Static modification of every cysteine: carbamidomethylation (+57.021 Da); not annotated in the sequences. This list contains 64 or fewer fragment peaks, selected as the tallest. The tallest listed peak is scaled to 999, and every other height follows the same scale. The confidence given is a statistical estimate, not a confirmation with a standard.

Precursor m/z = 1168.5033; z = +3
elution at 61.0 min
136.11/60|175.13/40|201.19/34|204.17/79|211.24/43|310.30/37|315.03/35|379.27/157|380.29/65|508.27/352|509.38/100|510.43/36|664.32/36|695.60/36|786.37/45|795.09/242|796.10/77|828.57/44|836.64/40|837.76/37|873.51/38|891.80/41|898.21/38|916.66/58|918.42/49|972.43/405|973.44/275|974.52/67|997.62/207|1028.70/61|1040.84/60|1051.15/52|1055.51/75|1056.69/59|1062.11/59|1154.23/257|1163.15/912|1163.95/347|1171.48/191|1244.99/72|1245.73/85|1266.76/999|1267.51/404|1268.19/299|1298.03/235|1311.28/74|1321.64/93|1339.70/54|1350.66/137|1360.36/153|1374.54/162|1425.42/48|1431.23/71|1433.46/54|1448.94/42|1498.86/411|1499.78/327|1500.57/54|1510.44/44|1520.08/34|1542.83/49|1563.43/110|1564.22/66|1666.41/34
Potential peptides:
1. TGYGGGFNERENVEYIEREESDGEYDEFGR | fairly high, 90%
Molecular formula: C149H211N41O58
Mass error: +1.7 ppm
Intensity explained: 41%
Bond coverage: 8 of 29
Species: Mus musculus
Fragment ions: 175.13 [y1], 508.27 [y4], 786.37 [y6], 972.43 [y8], 795.09 [y13^2], 997.62 [y16^2], 1062.11 [y17^2], 1311.28 [y21^2], 1266.76 [b22^2], 1498.86 [b26^2], 828.57 [b15-H2O^2], 1350.66 [b24-H2O^2], 379.27 [y3 or b4], 1563.43 [y26^2 or b27^2], 136.11 [imm Y], 509.38 [y4 M+1], 973.44 [y8 M+1]

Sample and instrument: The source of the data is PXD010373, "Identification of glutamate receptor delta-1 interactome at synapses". Material from Mus musculus was analysed. Proteins were subjected to digestion with trypsin. Instrument: Orbitrap Fusion Lumos (fragmentation by HCD). Low-resolution MS/MS; allow 0.5 m/z on fragment masses.